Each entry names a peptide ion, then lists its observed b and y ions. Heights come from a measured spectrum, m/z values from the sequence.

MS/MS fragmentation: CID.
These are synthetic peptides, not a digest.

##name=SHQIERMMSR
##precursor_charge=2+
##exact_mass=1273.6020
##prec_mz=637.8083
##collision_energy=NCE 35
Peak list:
225.098|100 [b2]
262.151|9 [y2]
298.145|1 [b5++]
340.670|8 [y5++]
353.157|61 [b3]
376.196|7 [b6++]
393.191|11 [y3]
405.191|1 [y6++]
441.716|11 [b7++]
461.733|5 [y7++]
466.241|21 [b4]
507.236|22 [b8++]
524.232|62 [y4]
525.763|35 [y8++]
550.752|14 [b9++]
594.292|43 [y9++]
595.283|68 [b5]
680.333|67 [y5]
751.385|24 [b6]
809.376|7 [y6]
882.425|12 [b7]
922.460|15 [y7]
1013.466|24 [b8]
1050.518|10 [y8]
1100.498|32 [b9]
1187.577|1 [y9]
//

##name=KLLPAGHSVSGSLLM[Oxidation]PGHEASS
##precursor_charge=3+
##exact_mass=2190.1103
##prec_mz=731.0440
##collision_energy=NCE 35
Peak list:
242.186|2 [b2]
262.184|1 [b5++]
264.119|1 [y3]
265.614|2 [y5++]
290.694|1 [b6++]
294.125|1 [y6++]
355.270|7 [b3]
359.224|1 [b7++]
402.740|3 [b8++]
416.169|3 [y8++]
452.274|4 [b9++]
452.323|4 [b4]
472.711|3 [y9++]
495.790|8 [b10++]
523.360|2 [b5]
524.301|4 [b11++]
529.253|3 [y10++]
530.221|6 [y5]
567.817|13 [b12++]
572.769|4 [y11++]
580.382|8 [b6]
587.242|4 [y6]
601.280|3 [y12++]
624.359|50 [b13++]
680.901|74 [b14++]
684.295|78 [y7]
694.330|6 [y14++]
717.441|5 [b7]
737.846|2 [y15++]
754.419|100 [b15++]
802.945|3 [b16++]
804.473|2 [b8]
806.375|2 [y16++]
831.330|36 [y8]
831.456|36 [b17++]
870.404|4 [y18++]
899.985|13 [b18++]
903.541|3 [b9]
918.931|39 [y19++]
944.414|26 [y9]
964.507|9 [b19++]
975.473|22 [y20++]
990.573|2 [b10]
1000.025|41 [b20++]
1032.015|26 [y21++]
1043.541|10 [b21++]
1047.595|2 [b11]
1057.498|4 [y10]
1134.627|3 [b12]
1144.530|2 [y11]
1201.552|3 [y12]
1247.711|4 [b13]
1288.584|5 [y13]
1360.795|1 [b14]
1387.652|1 [y14]
1474.684|1 [y15]
1507.830|1 [b15]
1836.854|1 [y19]
//

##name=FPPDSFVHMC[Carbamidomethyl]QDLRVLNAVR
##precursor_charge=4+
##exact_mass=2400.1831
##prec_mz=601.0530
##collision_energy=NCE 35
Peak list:
173.116|1 [y3++]
175.119|1 [y1]
230.137|3 [y4++]
245.128|23 [b2]
274.187|1 [y2]
286.679|1 [y5++]
314.207|1 [y8+++]
336.214|1 [y6++]
342.181|3 [b3]
345.224|1 [y3]
352.549|1 [y9+++]
395.235|2 [y10+++]
414.264|1 [y7++]
448.579|2 [y11+++]
457.208|5 [b4]
459.267|3 [y4]
470.806|100 [y8++]
492.259|2 [y12+++]
528.320|6 [y9++]
544.240|9 [b5]
572.352|8 [y5]
577.597|26 [b14+++]
592.349|29 [y10++]
609.757|4 [b10++]
610.620|2 [b15+++]
619.991|3 [y15+++]
649.001|10 [y16+++]
671.420|3 [y6]
672.364|11 [y11++]
686.329|2 [b17+++]
731.300|63 [b12++]
737.885|7 [y12++]
787.842|14 [b13++]
790.377|4 [b7]
806.414|10 [y13++]
827.521|6 [y7]
855.948|2 [y14++]
865.893|2 [b14++]
915.427|1 [b15++]
927.436|1 [b8]
929.482|1 [y15++]
940.605|1 [y8]
972.998|3 [y16++]
1028.990|1 [b17++]
1030.512|1 [y17++]
1055.632|1 [y9]
1058.476|1 [b9]
1079.038|1 [y18++]
1218.507|4 [b10]
1461.593|1 [b12]
//

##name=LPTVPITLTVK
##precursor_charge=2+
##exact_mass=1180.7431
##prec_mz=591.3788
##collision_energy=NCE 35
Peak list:
211.144|5 [b2]
246.181|1 [y2]
281.184|1 [y5++]
312.192|2 [b3]
337.726|1 [y6++]
347.229|1 [y3]
386.252|100 [y7++]
411.260|9 [b4]
435.787|1 [y8++]
460.313|1 [y4]
486.310|4 [y9++]
508.313|1 [b5]
534.837|11 [y10++]
561.361|4 [y5]
621.397|1 [b6]
674.445|2 [y6]
722.445|1 [b7]
771.497|95 [y7]
835.529|1 [b8]
870.566|4 [y8]
936.576|1 [b9]
971.614|6 [y9]
1035.645|1 [b10]
1068.666|1 [y10]
//